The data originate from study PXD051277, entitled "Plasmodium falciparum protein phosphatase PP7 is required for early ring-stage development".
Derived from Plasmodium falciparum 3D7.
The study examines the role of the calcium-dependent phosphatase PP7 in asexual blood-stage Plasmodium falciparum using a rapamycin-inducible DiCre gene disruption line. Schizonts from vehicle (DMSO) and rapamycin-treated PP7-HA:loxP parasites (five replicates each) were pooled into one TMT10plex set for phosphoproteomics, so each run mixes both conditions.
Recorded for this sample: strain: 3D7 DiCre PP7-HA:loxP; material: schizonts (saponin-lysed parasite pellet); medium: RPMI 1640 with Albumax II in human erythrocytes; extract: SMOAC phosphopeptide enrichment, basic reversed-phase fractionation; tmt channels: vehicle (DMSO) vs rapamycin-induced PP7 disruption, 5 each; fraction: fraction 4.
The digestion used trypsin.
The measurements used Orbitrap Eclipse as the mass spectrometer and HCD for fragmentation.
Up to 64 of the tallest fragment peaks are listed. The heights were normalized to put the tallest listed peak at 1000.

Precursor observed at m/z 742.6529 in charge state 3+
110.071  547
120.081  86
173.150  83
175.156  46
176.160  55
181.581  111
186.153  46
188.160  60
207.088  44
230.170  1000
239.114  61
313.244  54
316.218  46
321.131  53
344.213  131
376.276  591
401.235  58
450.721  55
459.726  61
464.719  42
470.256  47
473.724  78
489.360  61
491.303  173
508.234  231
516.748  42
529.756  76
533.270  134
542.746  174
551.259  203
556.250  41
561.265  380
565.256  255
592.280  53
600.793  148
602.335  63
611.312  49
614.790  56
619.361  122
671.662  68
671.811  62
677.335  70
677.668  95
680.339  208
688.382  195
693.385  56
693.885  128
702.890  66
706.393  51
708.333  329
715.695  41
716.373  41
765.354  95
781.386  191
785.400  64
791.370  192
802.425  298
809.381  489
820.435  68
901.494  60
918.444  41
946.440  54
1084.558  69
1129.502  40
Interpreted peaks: 376.276 (y1); 491.303 (y2); 619.361 (y3); 344.213 (b1); 401.235 (b2); 561.265 (b3); 708.333 (b4); 809.381 (b5); 946.440 (b6); 473.724 (b6²⁺); 602.335 (y3-NH3); 688.382 (y4-H3PO4); 802.425 (y5-H3PO4); 901.494 (y6-H3PO4); 791.370 (b5-H2O); 464.719 (b6-H2O²⁺); 508.234 (b7-H3PO4²⁺); 1129.502 (b8-H3PO4); 565.256 (b8-H3PO4²⁺); 614.790 (b9-H3PO4²⁺); 671.811 (b10-H3PO4²⁺); 316.218 (a1); 533.270 (a3); 680.339 (a4); 781.386 (a5); 918.444 (a6); 239.114 (int TH); 110.071 (H immonium); 120.081 (F immonium); 230.170 (whole tag)
Assignment: [TMT6plex]-NGC[Carbamidomethyl]FTHS[Phospho]NVNS[Phospho]QDK[TMT6plex] (99%)
Monoisotopic mass: 2224.9379 Da
Precursor error: -0.5 ppm
Intensity explained: 72%
Bond coverage: 9 of 13
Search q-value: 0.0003
From protein: Oxidation resistance protein 1 (PF3D7_0919800, Q8I2V5)
Location: 861-874
Observed mass: 2224.937 Da